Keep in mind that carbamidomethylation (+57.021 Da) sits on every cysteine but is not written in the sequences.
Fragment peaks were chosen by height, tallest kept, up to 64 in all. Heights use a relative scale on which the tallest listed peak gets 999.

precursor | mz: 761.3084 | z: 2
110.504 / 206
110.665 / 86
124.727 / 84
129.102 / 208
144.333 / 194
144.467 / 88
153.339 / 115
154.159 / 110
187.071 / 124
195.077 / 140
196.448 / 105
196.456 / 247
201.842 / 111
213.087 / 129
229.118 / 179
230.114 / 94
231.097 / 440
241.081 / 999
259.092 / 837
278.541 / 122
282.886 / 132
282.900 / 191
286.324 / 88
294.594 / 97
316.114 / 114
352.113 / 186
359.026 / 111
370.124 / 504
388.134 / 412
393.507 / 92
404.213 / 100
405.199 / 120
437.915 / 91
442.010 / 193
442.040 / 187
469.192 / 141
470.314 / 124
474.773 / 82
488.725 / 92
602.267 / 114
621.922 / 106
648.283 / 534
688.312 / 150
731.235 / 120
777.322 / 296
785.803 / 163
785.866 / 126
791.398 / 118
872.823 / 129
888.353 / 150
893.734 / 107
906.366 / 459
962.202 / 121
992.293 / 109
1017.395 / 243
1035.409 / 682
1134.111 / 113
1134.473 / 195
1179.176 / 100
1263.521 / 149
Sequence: EEEVEEEGGEEEK
Certainty: 99%
PTMs: none; Elemental formula: C60H92N14O32; Intensity explained: 57%; Bonds covered: 7 of 12; Source protein: Matrin 3-like 1.1 (matr3l1.2, A0A671UB95); Taxon: Sparus aurata; Precursor neutral mass: 1520.602 Da
Fragment ions: y3 +EEK = 405.199, y6 +GGE = 648.283, y7 +E = 777.322, y8 +E = 906.366, y9 +E = 1035.409, y10 +V = 1134.473, y11 +E = 1263.521, b2 +EE = 259.092, b3 +E = 388.134, y1-H2O = 129.102, y8-H2O = 888.353, y9-H2O = 1017.395, b2-H2O = 241.081, b3-H2O = 370.124, b4-H2O = 469.192, a2 = 231.097, internal-EG = 187.071, internal-EV = 229.118, internal-EEG = 316.114

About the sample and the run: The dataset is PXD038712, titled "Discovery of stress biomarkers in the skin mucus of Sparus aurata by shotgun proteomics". The sample was sourced from Sparus aurata. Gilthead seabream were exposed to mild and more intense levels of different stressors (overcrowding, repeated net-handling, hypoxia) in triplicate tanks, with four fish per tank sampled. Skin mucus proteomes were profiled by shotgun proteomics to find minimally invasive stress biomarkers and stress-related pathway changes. The proteins underwent trypsin digestion. The data come from Q Exactive.